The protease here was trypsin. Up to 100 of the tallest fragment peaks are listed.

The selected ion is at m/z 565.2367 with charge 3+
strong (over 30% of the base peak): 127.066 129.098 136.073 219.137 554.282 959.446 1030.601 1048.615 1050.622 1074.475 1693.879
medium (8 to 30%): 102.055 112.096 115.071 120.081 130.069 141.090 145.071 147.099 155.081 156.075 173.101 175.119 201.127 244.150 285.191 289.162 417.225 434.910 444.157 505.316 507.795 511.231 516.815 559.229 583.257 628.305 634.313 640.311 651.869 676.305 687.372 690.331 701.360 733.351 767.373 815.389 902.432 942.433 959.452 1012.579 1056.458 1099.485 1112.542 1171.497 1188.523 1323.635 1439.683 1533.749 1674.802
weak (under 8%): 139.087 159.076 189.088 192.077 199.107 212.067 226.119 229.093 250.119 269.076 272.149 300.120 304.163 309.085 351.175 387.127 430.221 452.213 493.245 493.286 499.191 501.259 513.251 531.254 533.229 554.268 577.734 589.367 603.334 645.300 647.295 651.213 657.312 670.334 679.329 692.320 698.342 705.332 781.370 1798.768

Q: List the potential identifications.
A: GGNNYNN(deam)GSNFHQNR
Confidence: fairly high, 90%

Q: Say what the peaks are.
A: 175.119 [y1 +R]; 289.162 [y2 +N]; 417.225 [y3 +Q]; 554.282 [y4 +H]; 701.360 [y5 +F]; 351.175 [y5^2]; 815.389 [y6 +N]; 902.432 [y7 +S]; 959.446 [y8 +G]; 1074.475 [y9 +N(deam)]; 1188.523 [y10 +N]; 676.305 [y11^2 +Y]; 229.093 [b3 +GGN]; 942.433 [y8-17]; 1056.458 [y9-18]; 1171.497 [y10-17]; 212.067 [b3-17]; 559.229 [precursor-18^3]; 120.081 [immonium F]; 136.073 [immonium Y]